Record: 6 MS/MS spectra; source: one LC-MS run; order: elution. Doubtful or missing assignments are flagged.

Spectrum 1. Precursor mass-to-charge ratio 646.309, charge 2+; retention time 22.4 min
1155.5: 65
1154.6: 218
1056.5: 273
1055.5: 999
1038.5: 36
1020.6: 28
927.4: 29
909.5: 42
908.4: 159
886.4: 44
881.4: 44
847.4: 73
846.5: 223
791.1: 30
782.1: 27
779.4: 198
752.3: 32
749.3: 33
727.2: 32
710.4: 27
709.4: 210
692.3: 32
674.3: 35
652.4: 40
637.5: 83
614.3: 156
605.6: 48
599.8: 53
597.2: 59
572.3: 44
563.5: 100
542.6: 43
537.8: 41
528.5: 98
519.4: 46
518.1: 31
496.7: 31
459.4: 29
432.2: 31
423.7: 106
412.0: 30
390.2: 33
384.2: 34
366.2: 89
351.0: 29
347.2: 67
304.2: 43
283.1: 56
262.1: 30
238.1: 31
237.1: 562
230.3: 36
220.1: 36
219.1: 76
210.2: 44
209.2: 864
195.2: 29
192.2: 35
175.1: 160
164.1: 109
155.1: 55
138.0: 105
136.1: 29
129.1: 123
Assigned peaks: 175.1 y(1), 304.2 y(2), 432.2 y(3), 563.5 y(4), 692.3 y(5), 779.4 y(6), 390.2 y(6)^2, 908.4 y(7), 1055.5 y(8), 528.5 y(8)^2, 1154.6 y(9), 237.1 b(2), 384.2 b(3), 674.3 y(5)-H2O, 1038.5 y(8)-NH3, 219.1 b(2)-H2O, 366.2 b(3)-H2O, 209.2 a(2), 572.3 a(5), 637.5 parent-H2O^2, 909.5 y(7) isotope, 1056.5 y(8) isotope, 1155.5 y(9) isotope
Peptide matches:
- HVFESEMKER, probability 99%
Cleavages seen: 9 of 9
Observed mass: 1290.603 Da

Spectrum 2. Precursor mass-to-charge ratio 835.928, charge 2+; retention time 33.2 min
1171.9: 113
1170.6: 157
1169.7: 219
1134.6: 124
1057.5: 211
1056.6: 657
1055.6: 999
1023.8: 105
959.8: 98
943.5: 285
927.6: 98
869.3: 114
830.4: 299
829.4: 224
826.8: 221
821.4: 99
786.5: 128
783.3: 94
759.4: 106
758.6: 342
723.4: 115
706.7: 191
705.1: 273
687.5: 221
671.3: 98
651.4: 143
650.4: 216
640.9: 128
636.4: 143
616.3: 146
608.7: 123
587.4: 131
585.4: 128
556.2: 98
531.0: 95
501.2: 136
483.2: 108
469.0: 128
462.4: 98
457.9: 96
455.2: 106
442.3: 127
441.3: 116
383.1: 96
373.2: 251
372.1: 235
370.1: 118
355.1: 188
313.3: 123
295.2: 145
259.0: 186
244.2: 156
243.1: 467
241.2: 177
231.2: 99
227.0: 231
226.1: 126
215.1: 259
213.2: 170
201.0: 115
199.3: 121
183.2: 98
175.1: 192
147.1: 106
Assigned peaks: 175.1 y(1), 501.2 y(4), 616.3 y(5), 243.1 b(2), 786.5 b(7), 1055.6 b(10), 215.1 a(2), 1056.6 b(10) isotope
Peptide matches:
- ELLPDAFGPDDLGRR, probability 50%
- something else, probability 50%
Observed mass: 1669.841 Da

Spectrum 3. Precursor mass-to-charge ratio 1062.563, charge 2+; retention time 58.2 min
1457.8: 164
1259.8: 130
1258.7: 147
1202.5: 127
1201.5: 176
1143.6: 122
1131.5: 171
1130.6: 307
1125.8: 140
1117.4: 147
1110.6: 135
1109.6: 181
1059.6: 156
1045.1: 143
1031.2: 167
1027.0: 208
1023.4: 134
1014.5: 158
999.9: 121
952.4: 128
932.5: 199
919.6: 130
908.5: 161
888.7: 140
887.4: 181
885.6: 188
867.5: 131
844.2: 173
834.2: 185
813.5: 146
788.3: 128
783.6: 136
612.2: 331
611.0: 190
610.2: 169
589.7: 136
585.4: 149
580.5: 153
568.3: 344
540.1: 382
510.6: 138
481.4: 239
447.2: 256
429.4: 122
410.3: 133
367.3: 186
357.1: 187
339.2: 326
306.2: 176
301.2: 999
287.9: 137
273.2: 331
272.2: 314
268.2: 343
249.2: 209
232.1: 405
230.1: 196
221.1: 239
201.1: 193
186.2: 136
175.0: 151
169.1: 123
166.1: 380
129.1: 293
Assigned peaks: 175.0 y(1), 232.1 y(2), 788.3 y(7), 887.4 y(8), 1059.6 y(10), 1130.6 y(11), 1258.7 y(12), 1457.8 y(14), 301.2 b(2), 568.3 b(5), 273.2 a(2), 1131.5 y(11) isotope, 1259.8 y(12) isotope
Peptide matches:
- YHPAVVAQQAATVQILSDGR, probability 99%
Cleavages seen: 10 of 19
Observed mass: 2123.111 Da

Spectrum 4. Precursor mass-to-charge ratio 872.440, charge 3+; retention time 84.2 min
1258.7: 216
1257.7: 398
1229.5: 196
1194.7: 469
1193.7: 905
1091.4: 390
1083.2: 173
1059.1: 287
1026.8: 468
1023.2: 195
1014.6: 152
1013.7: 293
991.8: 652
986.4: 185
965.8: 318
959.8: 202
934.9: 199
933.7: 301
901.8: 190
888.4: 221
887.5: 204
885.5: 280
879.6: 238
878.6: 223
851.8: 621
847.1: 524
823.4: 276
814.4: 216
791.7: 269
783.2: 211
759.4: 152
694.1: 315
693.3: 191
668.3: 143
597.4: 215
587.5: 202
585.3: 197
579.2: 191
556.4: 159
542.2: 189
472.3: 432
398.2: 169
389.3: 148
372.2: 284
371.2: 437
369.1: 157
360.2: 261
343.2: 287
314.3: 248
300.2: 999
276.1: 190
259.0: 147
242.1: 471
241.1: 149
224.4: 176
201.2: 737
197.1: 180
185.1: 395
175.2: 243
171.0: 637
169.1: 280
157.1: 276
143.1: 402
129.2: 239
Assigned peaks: 175.2 y(1), 472.3 y(4), 1257.7 y(11), 693.3 y(12)^2, 823.4 y(14)^2, 887.5 y(15)^2, 965.8 y(17)^2, 1023.2 y(18)^2, 171.0 b(2), 242.1 b(3), 371.2 b(4), 157.1 y(1)-H2O, 878.6 y(15)-H2O^2, 668.3 b(7)-H2O, 143.1 a(2), 814.4 a(9) or y(14)-H2O^2, 1258.7 y(11) isotope
Peptide matches:
- GLAEEADGVQLM(+15.99)KPM(+15.99)PTLDDLLAR, probability 99%
Cleavages seen: 11 of 23
Observed mass: 2614.298 Da

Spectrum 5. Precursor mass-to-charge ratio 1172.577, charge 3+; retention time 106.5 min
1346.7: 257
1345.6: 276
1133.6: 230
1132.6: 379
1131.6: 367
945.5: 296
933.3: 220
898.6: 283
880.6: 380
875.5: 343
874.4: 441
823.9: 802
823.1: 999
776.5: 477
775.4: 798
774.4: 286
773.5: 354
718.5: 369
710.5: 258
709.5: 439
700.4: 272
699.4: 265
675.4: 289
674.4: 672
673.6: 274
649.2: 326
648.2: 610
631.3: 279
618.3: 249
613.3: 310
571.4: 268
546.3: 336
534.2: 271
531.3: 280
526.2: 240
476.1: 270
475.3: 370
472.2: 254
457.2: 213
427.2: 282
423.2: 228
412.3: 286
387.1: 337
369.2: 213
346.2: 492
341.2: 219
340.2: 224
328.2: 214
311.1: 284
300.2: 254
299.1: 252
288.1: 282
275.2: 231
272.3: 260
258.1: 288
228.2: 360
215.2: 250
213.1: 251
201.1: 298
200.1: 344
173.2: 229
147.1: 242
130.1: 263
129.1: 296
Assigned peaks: 147.1 y(1), 275.2 y(2), 346.2 y(3), 475.3 y(4), 546.3 y(5), 674.4 y(7), 775.4 y(8), 874.4 y(9), 945.5 y(10), 1131.6 y(12), 1345.6 y(14), 173.2 b(2), 288.1 b(3), 387.1 b(4), 534.2 b(5), 648.2 b(6), 933.3 b(9), 773.5 b(15)^2, 129.1 y(1)-H2O, 258.1 y(2)-NH3, 328.2 y(3)-H2O, 457.2 y(4)-H2O, 369.2 b(4)-H2O, 631.3 b(6)-NH3, 823.1 y(18)^2 or b(16)^2, 649.2 b(6) isotope, 675.4 y(7) isotope, 776.5 y(8) isotope
Peptide matches:
- TADVM(+15.99)NPSTGEVQAQVLLASAADVDAAVTGAAEAQK, probability 99%
Cleavages seen: 18 of 35
Observed mass: 3514.709 Da

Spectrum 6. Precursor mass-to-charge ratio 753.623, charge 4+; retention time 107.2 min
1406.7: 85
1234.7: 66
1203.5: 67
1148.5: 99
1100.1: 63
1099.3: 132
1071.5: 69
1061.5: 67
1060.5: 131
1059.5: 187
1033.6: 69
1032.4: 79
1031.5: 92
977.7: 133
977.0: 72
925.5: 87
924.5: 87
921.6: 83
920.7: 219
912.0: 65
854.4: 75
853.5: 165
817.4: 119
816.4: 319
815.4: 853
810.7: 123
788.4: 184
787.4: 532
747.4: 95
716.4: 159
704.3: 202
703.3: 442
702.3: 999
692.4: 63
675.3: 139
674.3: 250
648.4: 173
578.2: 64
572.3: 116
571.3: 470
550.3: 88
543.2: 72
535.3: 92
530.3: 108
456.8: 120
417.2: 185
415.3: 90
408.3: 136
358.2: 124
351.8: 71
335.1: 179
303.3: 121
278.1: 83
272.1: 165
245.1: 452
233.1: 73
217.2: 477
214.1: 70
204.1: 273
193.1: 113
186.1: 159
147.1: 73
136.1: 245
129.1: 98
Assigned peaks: 147.1 y(1), 204.1 y(2), 303.3 y(3), 417.2 y(4), 530.3 y(5), 716.4 y(6), 853.5 y(7), 924.5 y(8), 1234.7 y(10), 1406.7 y(12), 810.7 y(14)^2, 920.7 y(16)^2, 977.0 y(17)^2, 1099.3 y(19)^2, 272.1 b(2), 571.3 b(5), 702.3 b(6), 351.8 b(6)^2, 815.4 b(7), 408.3 b(7)^2, 456.8 b(8)^2, 1059.5 b(9), 1148.5 b(20)^2, 186.1 y(2)-H2O, 543.2 a(5), 674.3 a(6), 787.4 a(7), 1031.5 a(9), 129.1 a(1) or y(1)-H2O, 136.1 imm. Y, 572.3 b(5) isotope, 703.3 b(6) isotope, 816.4 b(7) isotope, 854.4 y(7) isotope, 1060.5 b(9) isotope
Peptide matches:
- RDPMAMLPFLGYNVGDYFAHWINVGK, probability 99%
Cleavages seen: 18 of 25
Observed mass: 3010.463 Da

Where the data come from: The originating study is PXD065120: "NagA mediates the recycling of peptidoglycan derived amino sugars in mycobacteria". Organism: Mycolicibacterium smegmatis. The sample: material: whole cells; medium: Middlebrook 7H9; time: mid-exponential phase (OD600 0.8); genotype: nagA deletion mutant. The peptides result from digestion with trypsin. The instrument used was Orbitrap Fusion. Fragment m/z values are accurate only to about 0.5.